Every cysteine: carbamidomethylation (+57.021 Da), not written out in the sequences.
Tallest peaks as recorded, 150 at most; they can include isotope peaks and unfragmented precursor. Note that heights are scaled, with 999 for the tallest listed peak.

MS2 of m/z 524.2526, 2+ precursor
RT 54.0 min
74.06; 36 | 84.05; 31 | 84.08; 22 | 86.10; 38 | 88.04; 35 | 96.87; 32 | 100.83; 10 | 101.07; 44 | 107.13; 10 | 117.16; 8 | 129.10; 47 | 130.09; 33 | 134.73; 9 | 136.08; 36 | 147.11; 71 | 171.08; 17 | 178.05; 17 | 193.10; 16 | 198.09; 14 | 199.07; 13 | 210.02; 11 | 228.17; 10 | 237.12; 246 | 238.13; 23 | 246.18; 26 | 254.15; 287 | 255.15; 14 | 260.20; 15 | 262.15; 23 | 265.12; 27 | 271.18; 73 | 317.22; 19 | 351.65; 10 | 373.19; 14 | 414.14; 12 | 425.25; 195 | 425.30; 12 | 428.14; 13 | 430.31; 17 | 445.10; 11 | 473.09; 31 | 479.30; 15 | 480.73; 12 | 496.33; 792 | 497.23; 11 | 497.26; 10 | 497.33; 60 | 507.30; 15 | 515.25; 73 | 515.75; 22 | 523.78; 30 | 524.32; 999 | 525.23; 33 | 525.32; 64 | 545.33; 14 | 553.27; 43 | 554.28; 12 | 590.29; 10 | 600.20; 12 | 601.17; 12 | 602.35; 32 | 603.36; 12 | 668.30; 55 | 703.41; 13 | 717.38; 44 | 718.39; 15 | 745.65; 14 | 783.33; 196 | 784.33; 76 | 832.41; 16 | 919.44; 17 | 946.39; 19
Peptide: QSDN[Deamidated]GDLAVK (very strong)
Modified residues: deamidation on N4; Monoisotopic mass: 1046.4880 Da; Precursor mass error: +2.5 ppm; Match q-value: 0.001; Observed mass: 1046.491 Da; Order not shown by the fragments: none
Fragment ions:
515.25 precursor-H2O^2+
147.11 y1
129.10 y1-H2O
717.38 y7
101.07 a1
86.10 imm(L/I)
88.04 imm(D)
130.09 y1-NH3
602.35 y6
84.05 imm(Q-NH3)
246.18 y2
84.08 imm(K-NH3)
515.75 precursor-H2O^2+ 13C
317.22 y3
919.44 y9
430.31 y4
832.41 y8
718.39 y7 13C
198.09 b2-H2O
545.33 y5
199.07 b2-NH3
428.14 b4-H2O
601.17 b6-NH3
603.36 y6 13C
600.20 b6-H2O

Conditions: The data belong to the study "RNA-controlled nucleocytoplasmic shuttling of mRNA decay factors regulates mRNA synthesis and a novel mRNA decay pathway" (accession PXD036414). Material from Saccharomyces cerevisiae was analysed. Protease for the digest: trypsin. Spectra were acquired by HCD fragmentation; the instrument was Q Exactive.